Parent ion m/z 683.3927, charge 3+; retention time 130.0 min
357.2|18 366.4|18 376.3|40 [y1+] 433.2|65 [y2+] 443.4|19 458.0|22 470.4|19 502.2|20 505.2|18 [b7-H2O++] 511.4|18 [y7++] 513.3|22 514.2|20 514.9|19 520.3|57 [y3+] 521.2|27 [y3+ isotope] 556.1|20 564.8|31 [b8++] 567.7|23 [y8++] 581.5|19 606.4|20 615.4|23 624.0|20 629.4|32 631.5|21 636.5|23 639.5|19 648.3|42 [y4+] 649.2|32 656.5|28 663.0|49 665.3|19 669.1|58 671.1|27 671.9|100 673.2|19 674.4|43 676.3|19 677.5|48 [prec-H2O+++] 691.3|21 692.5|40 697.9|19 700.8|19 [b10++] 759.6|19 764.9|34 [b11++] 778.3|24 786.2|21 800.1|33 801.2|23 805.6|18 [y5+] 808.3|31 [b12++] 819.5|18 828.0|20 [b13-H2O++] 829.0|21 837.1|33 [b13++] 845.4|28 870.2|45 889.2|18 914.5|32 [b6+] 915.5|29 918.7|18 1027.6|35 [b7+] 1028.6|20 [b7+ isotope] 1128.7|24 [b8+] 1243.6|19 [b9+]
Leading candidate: [TMT6plex]-IDTIEIITDR[Deamidated]QSGK[TMT6plex] - 90%
Elemental formula: C83[13C]8H156N20[15N]2O30
Cleavages seen: 8 of 13
From protein: Heterogeneous nuclear ribonucleoproteins A2/B1 (HNRNPA2B1, P22626)
Location: 138-151
Protein's organism: Homo sapiens

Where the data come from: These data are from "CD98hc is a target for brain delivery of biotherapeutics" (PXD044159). The sample is from Homo sapiens. The peptides result from digestion with trypsin. Mass spectrometer Orbitrap Fusion, fragmentation CID. Expect fragment mass errors of up to 0.5 m/z.